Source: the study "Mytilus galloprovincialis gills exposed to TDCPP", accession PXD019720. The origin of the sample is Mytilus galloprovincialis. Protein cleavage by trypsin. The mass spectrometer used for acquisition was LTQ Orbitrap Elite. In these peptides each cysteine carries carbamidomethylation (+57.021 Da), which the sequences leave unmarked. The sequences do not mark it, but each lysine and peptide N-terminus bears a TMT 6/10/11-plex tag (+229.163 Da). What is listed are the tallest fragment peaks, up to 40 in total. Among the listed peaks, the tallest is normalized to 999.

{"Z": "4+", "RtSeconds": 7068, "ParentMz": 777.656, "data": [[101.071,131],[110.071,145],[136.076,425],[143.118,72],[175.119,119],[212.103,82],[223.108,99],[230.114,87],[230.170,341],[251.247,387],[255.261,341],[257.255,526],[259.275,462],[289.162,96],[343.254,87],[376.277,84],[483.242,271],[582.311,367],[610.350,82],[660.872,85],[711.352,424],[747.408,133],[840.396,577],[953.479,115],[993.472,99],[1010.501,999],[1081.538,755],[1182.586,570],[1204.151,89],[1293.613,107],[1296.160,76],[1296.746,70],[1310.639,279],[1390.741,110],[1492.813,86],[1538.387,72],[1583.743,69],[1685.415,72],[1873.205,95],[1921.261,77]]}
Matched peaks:
101.07 → Imm-Q
110.07 → Imm-H
136.08 → Imm-Y
175.12 → y(1)
212.10 → int. QT-H2O
230.11 → int. QT
230.17 → intact tag
289.16 → y(2)
343.25 → b(1)
483.24 → y(4)
582.31 → y(5)
610.35 → b(7)++
660.87 → b(8)++
711.35 → y(6)
747.41 → b(5)
840.40 → y(7)
953.48 → y(8)
993.47 → y(9)-NH3
1010.50 → y(9)
1081.54 → y(10)
1182.59 → y(11)
1293.61 → y(12)-NH3
1310.64 → y(12)
Call: ITSTDKDTLNSYQTAGLEEVGHNR [0.99]
Mods: only the fixed ones; Formula: C126[13C]8H217N35[15N]2O47; Observed mass: 3106.595 Da; Order not fixed by the main ion series: T2-D5, K6-D7, L9-Y12, G21-H22